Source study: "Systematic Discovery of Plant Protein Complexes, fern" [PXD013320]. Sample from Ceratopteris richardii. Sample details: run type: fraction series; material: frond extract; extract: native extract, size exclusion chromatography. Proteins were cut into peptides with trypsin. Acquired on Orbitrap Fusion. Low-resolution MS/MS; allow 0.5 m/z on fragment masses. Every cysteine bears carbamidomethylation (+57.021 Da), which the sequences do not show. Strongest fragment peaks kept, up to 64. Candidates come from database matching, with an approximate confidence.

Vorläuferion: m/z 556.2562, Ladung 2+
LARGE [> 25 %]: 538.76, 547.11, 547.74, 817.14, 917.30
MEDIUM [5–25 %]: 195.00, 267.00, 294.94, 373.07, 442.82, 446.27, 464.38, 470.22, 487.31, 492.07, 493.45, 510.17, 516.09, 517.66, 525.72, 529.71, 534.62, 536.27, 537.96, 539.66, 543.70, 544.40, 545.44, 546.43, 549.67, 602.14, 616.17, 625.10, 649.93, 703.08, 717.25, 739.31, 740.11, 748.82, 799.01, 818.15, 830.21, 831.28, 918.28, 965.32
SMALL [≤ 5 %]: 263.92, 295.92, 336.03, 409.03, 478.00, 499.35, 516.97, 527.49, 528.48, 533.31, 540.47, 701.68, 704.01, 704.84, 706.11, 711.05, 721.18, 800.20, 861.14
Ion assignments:
373.07 → y3
487.31 → y4
602.14 → y5
703.08 → y6
817.14 → y7
294.94 → b2
409.03 → b3
510.17 → b4
625.10 → b5
739.31 → b6
965.32 → b8
492.07 → b4-18
721.18 → b6-18
267.00 → a2
547.11 → precursor-18^2
704.01 → y6+i
Proposed peptide: FFNTDNPEK
Assignment confidence: 0.99
PTMs: none; Formula: C50H70N12O17; Theoretical neutral mass: 1110.4982 Da; Backbone bonds with an ion: 6 of 8; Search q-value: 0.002; From protein: NAD-dependent epimerase/dehydratase domain-containing protein (KP509_37G014100, A0A8T2Q6R0); Protein positions: 86-94; Observed mass: 1110.498 Da; Residues whose order the peaks leave open: P7-E8